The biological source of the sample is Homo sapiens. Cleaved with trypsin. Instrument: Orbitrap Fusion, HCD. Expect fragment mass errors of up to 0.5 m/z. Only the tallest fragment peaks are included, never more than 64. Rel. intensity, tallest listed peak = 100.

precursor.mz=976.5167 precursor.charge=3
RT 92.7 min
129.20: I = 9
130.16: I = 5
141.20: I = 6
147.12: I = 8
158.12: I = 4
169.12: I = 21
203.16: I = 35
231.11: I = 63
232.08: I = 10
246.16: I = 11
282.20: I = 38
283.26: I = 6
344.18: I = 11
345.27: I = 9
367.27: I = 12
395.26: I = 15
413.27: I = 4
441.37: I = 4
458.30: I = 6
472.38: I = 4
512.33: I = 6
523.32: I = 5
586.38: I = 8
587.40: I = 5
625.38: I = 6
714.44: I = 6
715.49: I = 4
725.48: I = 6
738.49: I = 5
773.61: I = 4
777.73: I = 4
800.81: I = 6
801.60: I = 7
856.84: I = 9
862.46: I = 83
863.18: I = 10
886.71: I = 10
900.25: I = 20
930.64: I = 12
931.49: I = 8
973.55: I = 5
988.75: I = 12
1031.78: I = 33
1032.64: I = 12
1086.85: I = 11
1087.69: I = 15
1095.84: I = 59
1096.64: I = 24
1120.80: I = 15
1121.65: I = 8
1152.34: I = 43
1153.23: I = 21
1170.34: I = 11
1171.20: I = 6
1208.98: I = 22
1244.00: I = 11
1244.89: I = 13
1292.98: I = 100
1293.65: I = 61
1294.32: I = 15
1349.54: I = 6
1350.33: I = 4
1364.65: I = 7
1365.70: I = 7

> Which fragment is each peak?
147.12 y1+ +K, 246.16 y2+ +V, 458.30 y4+ +IV, 930.64 y17++, 1031.78 y19++ +SD, 1095.84 y20++ +Q, 1152.34 y21++ +I, 1208.98 y22++ +L, 1244.00 y23++ +A, 1292.98 y24++ +P, 862.46 y24+++, 1349.54 y25++ +I, 900.25 y25+++, 231.11 b2+ +MV, 344.18 b3+ +I, 512.33 b5+ +PA, 625.38 b6+ +L, 738.49 b7+ +I, 129.20 y1-H2O+, 203.16 a2+, 413.27 a4+

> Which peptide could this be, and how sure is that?
MVIPALIQSDSGDSIEVSRNVEEIVVK - almost certain

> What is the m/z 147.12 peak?
m/z 147.12 is identified as y1+, representing the last residue (K), charge 1+.